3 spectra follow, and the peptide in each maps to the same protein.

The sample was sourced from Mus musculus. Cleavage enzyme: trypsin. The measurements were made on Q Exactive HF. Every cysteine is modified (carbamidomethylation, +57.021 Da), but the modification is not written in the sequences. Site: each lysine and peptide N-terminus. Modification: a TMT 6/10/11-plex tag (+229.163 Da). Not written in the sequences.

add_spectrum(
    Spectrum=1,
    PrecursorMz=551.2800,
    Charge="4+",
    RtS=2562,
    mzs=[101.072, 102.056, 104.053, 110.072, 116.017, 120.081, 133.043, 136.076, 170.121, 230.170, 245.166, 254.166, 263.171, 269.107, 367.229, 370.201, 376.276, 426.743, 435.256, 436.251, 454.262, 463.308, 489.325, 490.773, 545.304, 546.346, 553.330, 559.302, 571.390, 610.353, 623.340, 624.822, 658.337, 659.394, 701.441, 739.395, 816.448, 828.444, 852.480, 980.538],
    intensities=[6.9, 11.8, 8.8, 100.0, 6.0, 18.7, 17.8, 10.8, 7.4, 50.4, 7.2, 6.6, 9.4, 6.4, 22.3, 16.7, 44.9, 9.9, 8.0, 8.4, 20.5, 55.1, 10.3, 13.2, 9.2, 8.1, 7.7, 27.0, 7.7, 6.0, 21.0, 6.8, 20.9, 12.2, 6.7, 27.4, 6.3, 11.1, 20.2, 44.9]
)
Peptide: HSVGELQHMMAECSK
Conf.: 99%
Not ruled out: none
Assigned peaks: 110.072 = imm(H); 463.308 = y2; 230.170 = whole tag; 376.276 = y1; 980.538 = b7; 739.395 = b5; 559.302 = b8 2+; 367.229 = b1; 623.340 = y3; 454.262 = b2; 852.480 = b6; 133.043 = imm(C(cam)); 370.201 = b5 2+; 490.773 = b7 2+; 102.056 = imm(E); 426.743 = b6 2+; 104.053 = imm(M); 436.251 = b2-H2O; 553.330 = b3; 101.072 = imm(Q); 624.822 = b9 2+; 269.107 = internal HM; 610.353 = b4

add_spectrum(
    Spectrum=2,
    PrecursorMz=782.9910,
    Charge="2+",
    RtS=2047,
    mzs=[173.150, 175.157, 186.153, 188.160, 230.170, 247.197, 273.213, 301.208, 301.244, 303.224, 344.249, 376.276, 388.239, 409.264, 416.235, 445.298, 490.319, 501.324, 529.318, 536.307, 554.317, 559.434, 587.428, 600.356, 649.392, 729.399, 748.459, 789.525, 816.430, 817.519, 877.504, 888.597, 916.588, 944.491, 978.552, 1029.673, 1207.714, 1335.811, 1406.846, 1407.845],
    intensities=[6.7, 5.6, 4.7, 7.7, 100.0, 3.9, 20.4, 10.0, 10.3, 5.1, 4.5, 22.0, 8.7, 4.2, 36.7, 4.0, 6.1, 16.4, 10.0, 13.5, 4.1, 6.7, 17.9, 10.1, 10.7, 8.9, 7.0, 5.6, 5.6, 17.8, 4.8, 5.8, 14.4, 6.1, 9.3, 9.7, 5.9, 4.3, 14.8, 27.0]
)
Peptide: KTEVLCK
Conf.: 99%
Not ruled out: none
Assigned peaks: 230.170 = whole tag; 376.276 = y1; 587.428 = b1; 817.519 = b3; 916.588 = b4; 536.307 = y2; 649.392 = y3; 1029.673 = b5; 978.552 = y6; 748.459 = y4; 559.434 = a1; 888.597 = a4; 789.525 = a3; 877.504 = y5

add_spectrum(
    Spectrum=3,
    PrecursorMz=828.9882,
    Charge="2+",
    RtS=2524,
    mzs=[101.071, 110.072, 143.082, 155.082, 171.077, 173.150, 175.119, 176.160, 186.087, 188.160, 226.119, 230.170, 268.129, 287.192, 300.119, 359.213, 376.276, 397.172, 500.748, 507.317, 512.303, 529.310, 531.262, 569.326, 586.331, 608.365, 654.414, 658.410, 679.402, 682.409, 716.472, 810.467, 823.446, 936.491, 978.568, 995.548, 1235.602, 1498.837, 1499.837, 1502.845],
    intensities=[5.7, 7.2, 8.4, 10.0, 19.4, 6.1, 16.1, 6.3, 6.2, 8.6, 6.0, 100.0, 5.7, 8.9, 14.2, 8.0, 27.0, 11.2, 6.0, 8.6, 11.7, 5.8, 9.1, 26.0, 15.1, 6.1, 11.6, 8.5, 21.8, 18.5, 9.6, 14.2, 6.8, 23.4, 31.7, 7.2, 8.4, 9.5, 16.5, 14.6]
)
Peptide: EKFDATMK
Conf.: 99%
Not ruled out: none
Assigned peaks: 230.170 = whole tag; 978.568 = b4; 376.276 = y1; 679.402 = y4; 716.472 = b2; 507.317 = y2; 359.213 = b1; 608.365 = y3

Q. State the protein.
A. Carnitine O-palmitoyltransferase 2, mitochondrial (Cpt2, P52825).

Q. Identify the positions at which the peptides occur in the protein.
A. KTEVLCK (79-85), EKFDATMK (432-439), HSVGELQHMMAECSK (523-537).

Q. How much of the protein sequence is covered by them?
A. A total of 30 of 658 residues (5%).